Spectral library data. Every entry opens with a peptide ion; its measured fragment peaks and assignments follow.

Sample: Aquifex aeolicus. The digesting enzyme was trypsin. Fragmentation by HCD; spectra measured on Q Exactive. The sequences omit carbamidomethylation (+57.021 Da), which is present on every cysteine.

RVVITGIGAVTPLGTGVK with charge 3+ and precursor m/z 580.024
167.055 6
171.113 7 int. GI
173.129 4 int. VT-CO
201.123 11 int. VT
228.134 6 int. GIG
276.187 5 b5-H2O++
304.697 7 b6-H2O++
329.181 7 int. TGIG
336.208 25 y7++
355.070 5
357.067 7
370.246 8 b7++
386.733 9 y8++
398.756 21 b8++
404.252 5 y4+
434.275 6 b9++
461.272 20 y5+
468.329 7 b4+
475.002 6
525.299 5
534.331 9 b11++
569.378 5 b5+
574.354 12 y6+
626.399 70 b6+
653.402 6 y7-H2O+
671.408 100 y7+
711.489 16 a7+
728.428 6
739.482 21 b7+
754.451 5 y8-H2O+
772.455 64 y8+
796.503 56 b8+
839.543 18 a9+
867.540 75 b9+
871.526 24 y9+
938.619 8 a10+
942.558 7 y10+
966.608 13 b10+
999.581 21 y11+
1067.658 4 b11+
Confidence: 0.99

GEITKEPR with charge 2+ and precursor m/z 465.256
159.076 24 a2+
169.122 5
171.115 5
175.119 18 y1+
186.123 11
187.071 38 b2+
197.849 6
215.140 11 int. IT
218.149 5
230.150 10 int. TK
240.132 8
261.154 6
272.171 76 y2+
300.155 15 b3+
315.682 12 y5++
361.028 5
362.030 9
370.952 12
372.224 14 y6++
392.151 5
401.210 23
412.567 5
414.698 7
422.216 6
427.740 7 y7-H2O++
456.254 7 prec-H2O++
456.758 11
529.309 44 y4+
630.356 100 y5+
658.340 15 b6+
673.383 7
743.443 36 y6+
744.429 18
Confidence: 0.99

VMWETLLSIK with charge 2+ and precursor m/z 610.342
155.118 61
159.091 41 imm. W
169.133 7
170.060 9
173.129 6 int. LS-CO
175.119 11
185.165 20
197.129 13 int. TL-H2O
201.123 7 int. LS
203.121 66 a2+
213.160 10
215.138 19 int. TL
221.084 7
231.116 14 b2+
239.095 17
243.133 7
285.010 12
299.062 21
304.163 7
316.128 7 int. WE
347.229 16 y3+
355.070 100
373.082 8
418.996 8
442.728 11
460.313 10 y4+
486.775 13 y8-NH3++
530.258 14 int. WETL
545.308 8
573.398 8 y5+
601.295 9
632.332 7
643.347 6
658.368 10
674.446 26 y6+
699.365 6
803.484 43 y7+
884.446 23
989.565 81 y8+
1120.609 9 y9+
Confidence: 0.99